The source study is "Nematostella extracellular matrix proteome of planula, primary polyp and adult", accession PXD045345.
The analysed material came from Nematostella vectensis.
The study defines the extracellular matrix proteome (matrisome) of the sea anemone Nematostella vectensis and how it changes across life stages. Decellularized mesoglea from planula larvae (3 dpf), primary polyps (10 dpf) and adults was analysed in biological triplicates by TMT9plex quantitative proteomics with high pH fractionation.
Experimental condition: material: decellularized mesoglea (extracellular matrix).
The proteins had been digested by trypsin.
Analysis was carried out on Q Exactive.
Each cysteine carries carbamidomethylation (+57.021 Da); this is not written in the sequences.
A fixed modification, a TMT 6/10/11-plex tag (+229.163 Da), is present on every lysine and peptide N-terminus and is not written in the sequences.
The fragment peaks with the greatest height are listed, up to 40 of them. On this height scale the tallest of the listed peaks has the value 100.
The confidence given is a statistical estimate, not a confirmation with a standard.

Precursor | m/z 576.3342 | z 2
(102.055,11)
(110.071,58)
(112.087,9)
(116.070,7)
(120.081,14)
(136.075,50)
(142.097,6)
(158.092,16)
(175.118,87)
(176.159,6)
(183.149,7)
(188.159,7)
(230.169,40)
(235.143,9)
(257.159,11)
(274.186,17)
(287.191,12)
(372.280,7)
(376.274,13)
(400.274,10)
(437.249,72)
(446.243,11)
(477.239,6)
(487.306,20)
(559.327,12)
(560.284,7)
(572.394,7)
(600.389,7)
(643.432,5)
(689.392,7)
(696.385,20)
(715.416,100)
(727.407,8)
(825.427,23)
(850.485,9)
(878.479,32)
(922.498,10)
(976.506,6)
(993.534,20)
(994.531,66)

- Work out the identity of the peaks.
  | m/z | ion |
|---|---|
| 175.118 | y1 |
| 274.186 | y2 |
| 437.249 | y3 |
| 287.191 | b1 |
| 400.274 | b2 |
| 487.306 | b3 |
| 600.389 | b4 |
| 715.416 | b5 |
| 878.479 | b6 |
| 158.092 | y1-NH3 |
| 257.159 | y2-NH3 |
| 372.280 | a2 |
| 572.394 | a4 |
| 850.485 | a6 |
| 112.087 | immonium R-NH3 |
| 136.075 | immonium Y |
| 230.169 | whole tag |

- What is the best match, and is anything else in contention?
  GLSIDYVR
Certainty: 99%

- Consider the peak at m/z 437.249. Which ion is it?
  At m/z 437.249 the ion is y3, which denotes the last 3 residues (YVR), charge 1+.

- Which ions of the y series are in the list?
  y1, y2 and y3.